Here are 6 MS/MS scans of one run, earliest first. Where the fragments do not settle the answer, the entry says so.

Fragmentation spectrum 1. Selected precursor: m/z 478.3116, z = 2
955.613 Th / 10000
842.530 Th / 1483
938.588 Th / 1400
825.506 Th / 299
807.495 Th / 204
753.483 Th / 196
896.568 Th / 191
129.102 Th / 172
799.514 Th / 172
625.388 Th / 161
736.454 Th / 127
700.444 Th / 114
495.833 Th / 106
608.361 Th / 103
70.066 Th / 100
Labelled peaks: 608.361 is b6-NH3 | 625.388 is b6 | 700.444 is y7 | 736.454 is b7-NH3 | 753.483 is b7 | 799.514 is y8 | 807.495 is b8-NH3 | 955.613 is prec
Peptide: RVGGVRKAL
Probability: 0.90
Could also be: nothing close
Molecular formula: C41H78N16O10
Cleavages seen: 4 of 8
Source protein: E3 ubiquitin-protein ligase RNFT2 (RNFT2, Q96EX2)
Protein positions: 351-359
Observed mass: 954.609 Da
Stretches of unproven order: G3-R6, A8-L9

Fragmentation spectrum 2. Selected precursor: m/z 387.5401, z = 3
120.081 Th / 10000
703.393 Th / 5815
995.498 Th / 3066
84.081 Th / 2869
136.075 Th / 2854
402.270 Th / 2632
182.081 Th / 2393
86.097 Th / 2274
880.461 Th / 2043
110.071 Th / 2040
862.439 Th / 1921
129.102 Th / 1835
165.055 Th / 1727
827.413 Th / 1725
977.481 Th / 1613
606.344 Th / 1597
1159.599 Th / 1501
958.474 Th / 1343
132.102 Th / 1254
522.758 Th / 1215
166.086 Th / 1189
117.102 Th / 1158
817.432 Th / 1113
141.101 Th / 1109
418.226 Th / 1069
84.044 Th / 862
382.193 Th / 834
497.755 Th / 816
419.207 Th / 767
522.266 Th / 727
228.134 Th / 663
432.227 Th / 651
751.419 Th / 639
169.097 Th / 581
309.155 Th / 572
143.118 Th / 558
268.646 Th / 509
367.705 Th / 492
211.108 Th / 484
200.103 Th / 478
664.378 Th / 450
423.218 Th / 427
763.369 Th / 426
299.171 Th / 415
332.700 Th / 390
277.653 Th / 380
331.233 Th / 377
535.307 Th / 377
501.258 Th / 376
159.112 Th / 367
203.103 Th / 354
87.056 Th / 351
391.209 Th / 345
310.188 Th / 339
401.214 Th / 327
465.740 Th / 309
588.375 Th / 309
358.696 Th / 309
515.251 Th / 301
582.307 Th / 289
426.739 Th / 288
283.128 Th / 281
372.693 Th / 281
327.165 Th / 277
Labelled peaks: 84.044 is imm. Q-NH3 | 84.081 is imm. K-NH3 | 87.056 is imm. N | 110.071 is imm. H | 136.075 is imm. Y | 182.081 is y1 | 211.108 is b2-NH3 | 228.134 is b2 | 283.128 is y2 | 299.171 is b3 | 382.193 is y6++ | 522.266 is y9-H2O++ | 522.758 is y9-NH3++ | 763.369 is y6 | 862.439 is y7
Peptide: VQAVHKNTTY
Probability: 0.98
Could also be: nothing close
Molecular formula: C51H81N15O16
Cleavages seen: 5 of 9
Source protein: Ubiquitin carboxyl-terminal hydrolase 39 (USP39, Q53GS9)
Protein positions: 488-497
Observed mass: 1159.598 Da
Stretches of unproven order: V1-Q2, H5-T8

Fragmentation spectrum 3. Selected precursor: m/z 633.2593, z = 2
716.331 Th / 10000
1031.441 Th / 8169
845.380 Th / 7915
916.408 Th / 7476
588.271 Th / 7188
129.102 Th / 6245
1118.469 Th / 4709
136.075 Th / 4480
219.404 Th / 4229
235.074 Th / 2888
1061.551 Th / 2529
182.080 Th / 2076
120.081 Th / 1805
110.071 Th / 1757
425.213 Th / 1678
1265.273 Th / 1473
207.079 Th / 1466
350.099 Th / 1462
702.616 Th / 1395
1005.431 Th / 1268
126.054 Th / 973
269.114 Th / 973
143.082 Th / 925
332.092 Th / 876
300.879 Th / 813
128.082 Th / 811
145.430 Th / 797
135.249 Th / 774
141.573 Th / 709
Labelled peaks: 136.075 is imm. Y | 182.080 is y1 | 207.079 is a2 | 235.074 is b2 | 269.114 is y2 | 332.092 is b3-H2O | 350.099 is b3 | 425.213 is y3 | 588.271 is y4 | 716.331 is y5 | 845.380 is y6 | 916.408 is y7 | 1031.441 is y8 | 1118.469 is y9
Peptide: M[Oxidation]SDAEQYRSY
Probability: 0.99
Could also be: nothing close
Molecular formula: C52H76N14O21S
Cleavages seen: 9 of 9
Source protein: Histone acetyltransferase type B catalytic subunit (HAT1, O14929)
Protein positions: 342-351
Observed mass: 1264.504 Da
Stretches of unproven order: none

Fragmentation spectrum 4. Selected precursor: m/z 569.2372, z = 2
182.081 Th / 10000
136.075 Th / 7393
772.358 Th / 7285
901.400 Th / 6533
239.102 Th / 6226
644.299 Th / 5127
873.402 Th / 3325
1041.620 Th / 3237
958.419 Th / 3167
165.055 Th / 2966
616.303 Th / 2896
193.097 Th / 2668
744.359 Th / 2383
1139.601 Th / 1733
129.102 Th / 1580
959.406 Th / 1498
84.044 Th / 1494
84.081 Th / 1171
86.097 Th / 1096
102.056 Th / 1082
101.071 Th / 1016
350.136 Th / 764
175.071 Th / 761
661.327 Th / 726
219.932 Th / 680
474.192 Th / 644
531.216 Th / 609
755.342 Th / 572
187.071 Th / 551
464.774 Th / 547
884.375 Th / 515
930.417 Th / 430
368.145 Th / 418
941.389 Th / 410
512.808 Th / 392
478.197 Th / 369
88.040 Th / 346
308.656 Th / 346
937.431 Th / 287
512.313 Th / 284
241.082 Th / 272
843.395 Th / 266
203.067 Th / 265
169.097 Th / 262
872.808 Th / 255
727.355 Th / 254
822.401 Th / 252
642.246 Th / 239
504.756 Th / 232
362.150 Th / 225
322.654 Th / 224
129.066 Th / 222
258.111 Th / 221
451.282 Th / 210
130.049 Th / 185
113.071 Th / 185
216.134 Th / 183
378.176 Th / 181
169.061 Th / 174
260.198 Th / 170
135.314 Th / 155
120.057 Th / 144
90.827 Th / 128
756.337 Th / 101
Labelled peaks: no assignments
Peptide: unassigned
Observed mass: 1136.460 Da

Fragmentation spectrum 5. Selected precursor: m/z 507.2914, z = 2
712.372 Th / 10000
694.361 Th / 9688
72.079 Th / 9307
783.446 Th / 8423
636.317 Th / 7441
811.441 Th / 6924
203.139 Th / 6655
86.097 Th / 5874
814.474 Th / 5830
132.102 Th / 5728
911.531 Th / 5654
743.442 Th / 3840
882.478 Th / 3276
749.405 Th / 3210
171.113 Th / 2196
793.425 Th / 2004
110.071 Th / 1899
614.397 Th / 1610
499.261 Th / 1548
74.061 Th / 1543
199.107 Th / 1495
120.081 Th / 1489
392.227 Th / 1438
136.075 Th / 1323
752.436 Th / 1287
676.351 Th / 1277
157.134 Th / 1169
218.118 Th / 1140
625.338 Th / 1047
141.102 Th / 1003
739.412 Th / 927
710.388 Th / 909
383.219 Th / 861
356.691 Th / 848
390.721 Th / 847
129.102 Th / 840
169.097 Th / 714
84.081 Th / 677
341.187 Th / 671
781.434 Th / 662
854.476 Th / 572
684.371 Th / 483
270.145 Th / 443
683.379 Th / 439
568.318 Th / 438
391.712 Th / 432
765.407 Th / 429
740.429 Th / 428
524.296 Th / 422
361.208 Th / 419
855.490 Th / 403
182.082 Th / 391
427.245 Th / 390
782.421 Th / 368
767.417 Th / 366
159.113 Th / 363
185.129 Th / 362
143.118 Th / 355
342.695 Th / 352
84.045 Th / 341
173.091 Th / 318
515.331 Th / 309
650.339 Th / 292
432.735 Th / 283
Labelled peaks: 72.079 is imm. V | 74.061 is a1 | 86.097 is imm. L/I | 132.102 is y1 | 171.113 is a2 | 185.129 is y2-H2O | 199.107 is b2 | 203.139 is y2 | 356.691 is b8++ | 432.735 is b10-H2O++ | 524.296 is int PRGGVG | 568.318 is b6 | 625.338 is b7 | 694.361 is b8-H2O | 712.372 is b8 | 783.446 is a9 | 793.425 is b9-H2O | 811.441 is b9 | 882.478 is b10
Peptide: TPRGGVGSVAL
Probability: 0.95
Could also be: nothing close
Molecular formula: C43H76N14O14
Cleavages seen: 6 of 10
Source protein: Kelch-like protein 8 (KLHL8, Q9P2G9)
Protein positions: 448-458
Observed mass: 1012.568 Da
Stretches of unproven order: T1-P2, R3-V6

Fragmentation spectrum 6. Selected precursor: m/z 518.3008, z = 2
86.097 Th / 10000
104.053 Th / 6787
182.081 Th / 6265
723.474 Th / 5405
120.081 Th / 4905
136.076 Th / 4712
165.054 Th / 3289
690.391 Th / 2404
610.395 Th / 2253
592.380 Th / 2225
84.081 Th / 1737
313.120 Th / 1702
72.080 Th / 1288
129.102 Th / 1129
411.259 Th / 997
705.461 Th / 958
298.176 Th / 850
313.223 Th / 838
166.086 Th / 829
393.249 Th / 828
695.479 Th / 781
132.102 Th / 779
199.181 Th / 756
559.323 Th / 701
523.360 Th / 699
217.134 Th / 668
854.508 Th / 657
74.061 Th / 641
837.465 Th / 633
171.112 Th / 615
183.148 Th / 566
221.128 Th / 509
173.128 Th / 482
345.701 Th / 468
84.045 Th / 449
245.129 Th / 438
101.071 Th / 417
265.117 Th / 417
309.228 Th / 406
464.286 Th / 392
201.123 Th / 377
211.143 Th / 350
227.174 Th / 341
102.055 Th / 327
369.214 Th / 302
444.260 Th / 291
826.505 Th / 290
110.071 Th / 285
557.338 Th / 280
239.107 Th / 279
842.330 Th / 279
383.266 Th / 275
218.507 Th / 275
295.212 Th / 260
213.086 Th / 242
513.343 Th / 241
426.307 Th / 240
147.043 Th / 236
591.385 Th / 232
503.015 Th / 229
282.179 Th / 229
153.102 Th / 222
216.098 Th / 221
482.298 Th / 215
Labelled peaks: 84.081 is imm. K-NH3 | 86.097 is imm. L/I | 104.053 is imm. M | 136.076 is imm. Y | 173.128 is int IS-CO | 182.081 is y1 | 183.148 is int PI-CO | 201.123 is int IS | 211.143 is int PI | 282.179 is int LAP | 295.212 is b3-H2O | 298.176 is int PIS | 313.120 is y2 | 313.223 is b3 | 369.214 is int APIS | 393.249 is b4-NH3 | 411.259 is int PISI | 523.360 is b5 | 592.380 is b6-H2O | 610.395 is b6 | 695.479 is a7 | 705.461 is b7-H2O | 723.474 is b7 | 854.508 is b8
Peptide: KLAPISIMY
Probability: 0.90
Could also be: nothing close
Molecular formula: C49H82N10O12S
Cleavages seen: 5 of 8
Source protein: NADH-ubiquinone oxidoreductase chain 2 (MT-ND2, P03891)
Protein positions: 135-143
Observed mass: 1034.587 Da
Stretches of unproven order: K1-A3, P4-I5

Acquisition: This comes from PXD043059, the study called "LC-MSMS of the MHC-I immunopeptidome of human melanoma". Derived from Homo sapiens. Conditions of this sample: extract: MHC class I immunoprecipitated peptides. The experiment did not involve protease digestion of the sample. Spectra were acquired on orbitrap.